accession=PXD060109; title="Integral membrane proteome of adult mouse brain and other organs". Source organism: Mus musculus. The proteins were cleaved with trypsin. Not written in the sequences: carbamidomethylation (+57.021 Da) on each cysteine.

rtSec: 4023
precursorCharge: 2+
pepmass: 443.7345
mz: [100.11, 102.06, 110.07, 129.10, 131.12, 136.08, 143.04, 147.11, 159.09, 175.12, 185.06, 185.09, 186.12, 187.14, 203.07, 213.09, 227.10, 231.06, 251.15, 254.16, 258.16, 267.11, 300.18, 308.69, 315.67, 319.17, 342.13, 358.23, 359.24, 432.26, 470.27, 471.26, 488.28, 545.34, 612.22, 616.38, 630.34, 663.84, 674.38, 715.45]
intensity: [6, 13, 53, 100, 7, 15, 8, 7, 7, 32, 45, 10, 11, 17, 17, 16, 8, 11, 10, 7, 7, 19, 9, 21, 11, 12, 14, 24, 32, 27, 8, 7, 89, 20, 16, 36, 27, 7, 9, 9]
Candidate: [+27.9949]-SPEIISGR
Confidence in the match: 0.75
Other candidates: S[+27.9949]PEIISGR (0.10)
From protein: Mitochondrial pyruvate carrier 1 (Mpc1, P63030)
Species: Mus musculus
Peak labels under the best match: immonium E (102.06); y1 (175.12); a2 (185.09); b2 (213.09); y3 (319.17); b3 (342.13); y4 (432.26); y5 (545.34); y6 (674.38)